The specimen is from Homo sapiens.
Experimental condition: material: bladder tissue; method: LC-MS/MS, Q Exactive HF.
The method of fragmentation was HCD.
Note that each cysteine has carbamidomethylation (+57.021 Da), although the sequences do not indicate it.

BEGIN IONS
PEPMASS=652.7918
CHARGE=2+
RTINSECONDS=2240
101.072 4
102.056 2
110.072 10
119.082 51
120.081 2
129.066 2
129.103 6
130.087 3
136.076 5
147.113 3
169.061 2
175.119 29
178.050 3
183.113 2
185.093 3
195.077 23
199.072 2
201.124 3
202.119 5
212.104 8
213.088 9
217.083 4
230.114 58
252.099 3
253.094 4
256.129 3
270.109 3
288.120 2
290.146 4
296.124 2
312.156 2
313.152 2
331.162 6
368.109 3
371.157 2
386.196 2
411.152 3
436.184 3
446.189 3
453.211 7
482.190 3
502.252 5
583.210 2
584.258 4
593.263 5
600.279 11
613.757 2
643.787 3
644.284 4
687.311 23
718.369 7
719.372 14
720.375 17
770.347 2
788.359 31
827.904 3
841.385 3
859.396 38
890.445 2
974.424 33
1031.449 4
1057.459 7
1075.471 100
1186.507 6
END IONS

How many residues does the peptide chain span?
A total of 11 residues.

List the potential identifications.
* TQTDATSFYDR (very strong, 99%)

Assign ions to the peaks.
y1 = 175.119 | y2 = 290.146 | y3 = 453.211 | y4 = 600.279 | y5 = 687.311 | y6 = 788.359 | y7 = 859.396 | y8 = 974.424 | y9 = 1075.471 | b2 = 230.114 | b3 = 331.162 | b4 = 446.189 | y3-NH3 = 436.184 | y6-H2O = 770.347 | y7-H2O = 841.385 | y9-H2O = 1057.459 | y10-NH3 = 1186.507 | y10-H2O++ = 593.263 | b2-H2O = 212.104 | b2-NH3 = 213.088 | b3-H2O = 313.152 | a2 = 202.119 | prec-H2O++ = 643.787 | prec-NH3++ = 644.284 | int TD-H2O = 199.072 | int TD = 217.083 | int TDA-H2O = 270.109 | int TDA = 288.120 | Imm-Q = 101.072 | Imm-F = 120.081 | Imm-Y = 136.076

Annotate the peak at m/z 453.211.
The ion y3 accounts for m/z 453.211: the last 3 residues (YDR), charge 1+.

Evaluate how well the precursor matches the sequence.
Taking 652.7913 as the calculated m/z, the error equals +0.8 ppm.